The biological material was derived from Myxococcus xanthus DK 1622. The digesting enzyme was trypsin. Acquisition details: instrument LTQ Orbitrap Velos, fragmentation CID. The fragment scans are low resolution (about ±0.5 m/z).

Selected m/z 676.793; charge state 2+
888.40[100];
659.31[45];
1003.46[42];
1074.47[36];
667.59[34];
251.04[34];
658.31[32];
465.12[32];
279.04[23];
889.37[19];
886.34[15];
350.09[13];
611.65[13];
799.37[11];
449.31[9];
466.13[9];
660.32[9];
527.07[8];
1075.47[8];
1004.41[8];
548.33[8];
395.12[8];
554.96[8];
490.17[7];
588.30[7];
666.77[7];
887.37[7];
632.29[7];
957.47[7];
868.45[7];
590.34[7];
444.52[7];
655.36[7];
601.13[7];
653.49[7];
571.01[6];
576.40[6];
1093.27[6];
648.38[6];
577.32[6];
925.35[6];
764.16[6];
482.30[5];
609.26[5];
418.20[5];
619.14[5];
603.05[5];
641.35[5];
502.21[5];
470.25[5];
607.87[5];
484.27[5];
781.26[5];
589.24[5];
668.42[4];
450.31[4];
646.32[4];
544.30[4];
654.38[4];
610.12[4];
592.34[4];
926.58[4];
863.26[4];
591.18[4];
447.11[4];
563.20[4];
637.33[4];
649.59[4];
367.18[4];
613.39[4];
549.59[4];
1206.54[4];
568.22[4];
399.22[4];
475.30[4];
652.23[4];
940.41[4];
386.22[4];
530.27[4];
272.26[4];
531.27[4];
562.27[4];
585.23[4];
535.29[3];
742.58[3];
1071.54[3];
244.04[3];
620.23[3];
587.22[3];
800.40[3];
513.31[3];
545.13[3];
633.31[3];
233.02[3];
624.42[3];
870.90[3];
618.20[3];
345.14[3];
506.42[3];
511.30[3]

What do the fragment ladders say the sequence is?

The precursor m/z of 676.793 at charge 2+ translates to a neutral mass of 1351.571 Da.

The y-ion series, read from the C-terminus, with a start of 19.018 (water plus a proton):
y? 490.17: +471.15 = a gap (residues unknown)
y? 589.24: +99.07 = V
y? 888.40: +299.16 = tentatively L/I + W, order unknown
y? 1003.46: +115.06 = D
y? 1074.47: +71.01 = A
Step from the last y ion to MH+: 278.11 = tentatively D + Y, or F + M, or M + M(+15.99), order unknown

b fragments, read from the N-terminus, starting with one proton (1.007):
b2 279.04: +278.03 = tentatively D + Y, or F + M, or M + M(+15.99), order unknown
b3 350.09: +71.05 = A
b4 465.12: +115.03 = D
b5 562.27: +97.15 = P
b7 764.16: +201.89 = tentatively A + M, or D + S, or T + T, order unknown
b8 863.26: +99.10 = V
b10 1093.27: +230.01 = tentatively D + D, or E + T, or M + V, order unknown
b11 1206.54: +113.27 = L/I
MH+ less water exceeds the last b ion by 128.03, corresponding to K/Q

So far the sequence reads {278.03}ADP{201.89}V{230.01}L(K/Q), with masses in place of the unread parts. I and L are not distinguished.

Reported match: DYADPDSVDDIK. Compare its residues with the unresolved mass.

DY weighs 278.090, for the gap of 278.03.
DS weighs 202.059, for the gap of 201.89.
DD weighs 230.054, for the gap of 230.01.
Whole peptide: calculated 1351.578 Da, measured 1351.571.

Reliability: almost certain, 99%
Peaks accounted for:
y4	490.17
y5	589.24
y8	888.40
y9	1003.46
y10	1074.47
b2	279.04
b3	350.09
b4	465.12
b5	562.27
b7	764.16
b8	863.26
b10	1093.27
b11	1206.54
b4-H2O	447.11
a2	251.04
y6-NH3 or b6-H2O	659.31
parent-H2O++	667.59
b4 M+1	466.13
y8 M+1	889.37
y9 M+1	1004.41
y10 M+1	1075.47